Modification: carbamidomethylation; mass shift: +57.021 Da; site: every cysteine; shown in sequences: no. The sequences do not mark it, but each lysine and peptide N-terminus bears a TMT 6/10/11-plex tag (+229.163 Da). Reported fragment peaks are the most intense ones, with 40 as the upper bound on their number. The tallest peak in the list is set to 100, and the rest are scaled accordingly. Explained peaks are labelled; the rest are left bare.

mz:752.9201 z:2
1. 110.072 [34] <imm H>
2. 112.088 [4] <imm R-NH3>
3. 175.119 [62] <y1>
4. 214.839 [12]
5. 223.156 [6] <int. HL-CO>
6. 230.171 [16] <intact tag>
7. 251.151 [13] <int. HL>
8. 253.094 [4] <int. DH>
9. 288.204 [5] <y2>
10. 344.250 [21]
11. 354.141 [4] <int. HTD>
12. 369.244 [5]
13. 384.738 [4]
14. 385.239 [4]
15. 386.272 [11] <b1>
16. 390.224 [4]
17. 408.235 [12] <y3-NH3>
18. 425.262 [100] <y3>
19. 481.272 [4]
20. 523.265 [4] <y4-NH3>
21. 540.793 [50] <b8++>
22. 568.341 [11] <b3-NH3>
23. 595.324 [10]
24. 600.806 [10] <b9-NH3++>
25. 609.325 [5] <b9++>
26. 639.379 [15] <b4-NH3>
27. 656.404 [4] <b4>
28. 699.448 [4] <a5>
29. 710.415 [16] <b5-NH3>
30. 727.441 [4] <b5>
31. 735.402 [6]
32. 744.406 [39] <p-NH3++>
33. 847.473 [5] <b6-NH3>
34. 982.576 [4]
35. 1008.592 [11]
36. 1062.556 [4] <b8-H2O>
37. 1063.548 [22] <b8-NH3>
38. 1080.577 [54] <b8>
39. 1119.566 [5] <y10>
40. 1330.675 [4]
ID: RQAAAHTDHLR
How sure: 0.99
Chemical formula: C60[13C]4H106N23[15N]O18 | Calculated mass: 1503.8221 Da | Precursor mass error: +2.3 ppm | Share of listed intensity explained: 85% | From protein: MICOS complex subunit Mic60 (Immt, Q8CAQ8) | Neutral mass: 1503.826 Da

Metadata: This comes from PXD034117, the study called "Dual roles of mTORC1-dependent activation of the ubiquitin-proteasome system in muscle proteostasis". The sample was prepared from Mus musculus. Digested with trypsin. Instrument: Q Exactive HF.